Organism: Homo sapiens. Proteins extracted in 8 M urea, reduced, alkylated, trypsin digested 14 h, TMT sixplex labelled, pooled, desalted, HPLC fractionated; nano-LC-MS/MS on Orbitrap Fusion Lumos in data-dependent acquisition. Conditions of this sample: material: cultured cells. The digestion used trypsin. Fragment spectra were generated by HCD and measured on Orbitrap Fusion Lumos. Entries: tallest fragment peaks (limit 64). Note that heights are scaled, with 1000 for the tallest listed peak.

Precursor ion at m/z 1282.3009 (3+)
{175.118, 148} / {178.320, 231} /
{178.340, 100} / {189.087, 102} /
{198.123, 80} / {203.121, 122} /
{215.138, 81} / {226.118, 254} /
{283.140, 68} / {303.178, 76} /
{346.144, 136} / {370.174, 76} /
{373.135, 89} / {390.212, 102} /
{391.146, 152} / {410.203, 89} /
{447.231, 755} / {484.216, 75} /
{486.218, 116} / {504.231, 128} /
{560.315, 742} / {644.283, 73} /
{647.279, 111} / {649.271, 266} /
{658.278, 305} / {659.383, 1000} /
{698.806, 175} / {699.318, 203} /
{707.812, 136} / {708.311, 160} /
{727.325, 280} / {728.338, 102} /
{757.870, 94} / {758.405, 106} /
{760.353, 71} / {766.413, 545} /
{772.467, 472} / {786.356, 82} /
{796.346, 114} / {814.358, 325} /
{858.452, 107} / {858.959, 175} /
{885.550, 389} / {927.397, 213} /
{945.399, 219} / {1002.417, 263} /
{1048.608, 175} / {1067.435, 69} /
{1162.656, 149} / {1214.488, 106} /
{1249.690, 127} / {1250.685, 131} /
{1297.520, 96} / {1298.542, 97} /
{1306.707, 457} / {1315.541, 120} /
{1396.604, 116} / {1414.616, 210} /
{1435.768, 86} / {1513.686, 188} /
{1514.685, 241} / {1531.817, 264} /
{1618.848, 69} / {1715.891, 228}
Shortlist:
- VMDMLHSMGPDTVVITSSDLPSPQGSNYLIVLGSQR | very strong
Modifications: none; Molecular formula: C165H270N44O55S3; Calculated mass: 3843.8845 Da; From protein: Pyridoxal kinase (PDXK, O00764); Position in protein: 171-206; Observed mass: 3843.881 Da; Order not shown by the fragments: V1-D3, M4-H6, P10-D11, I15-L20, P23-Q24
Ions assigned: y6 at 659.383 | y4 at 447.231 | y5 at 560.315 | y14^2+ at 766.413 | y7 at 772.467 | y12 at 1306.707 | y8 at 885.550 | b7 at 814.358 | b12^2+ at 658.278 | b6 at 727.325 | b12-18^2+ at 649.271 | y14 at 1531.817 | b9 at 1002.417 | PQ internal at 226.118 | b14 13C at 1514.685 | y16 at 1715.891 | b8 at 945.399 | b8-18 at 927.397 | b13 at 1414.616 | b14 at 1513.686 | y9 at 1048.608 | b13-18^2+ at 698.806 | y16^2+ 13C at 858.959 | b13^2+ 13C at 708.311 | TSSD internal at 391.146 | y10 at 1162.656 | y1 at 175.118 | b13^2+ at 707.812 | b3 at 346.144 | y11 13C at 1250.685 | y11 at 1249.690 | a2 at 203.121 | b12 at 1315.541 | b13-18 at 1396.604 | b7-18 at 796.346 | PQGSNY internal at 647.279 | y16^2+ at 858.452 | b11 at 1214.488 | TS internal at 189.087 | y3 at 390.212 | b12-18 at 1297.520 | PSPQ internal at 410.203 | IT internal at 215.138 | PQ-28 internal at 198.123 | y2 at 303.178 | SPQG internal at 370.174 | PQGSN internal at 484.216 | y15 at 1618.848 | PQG internal at 283.140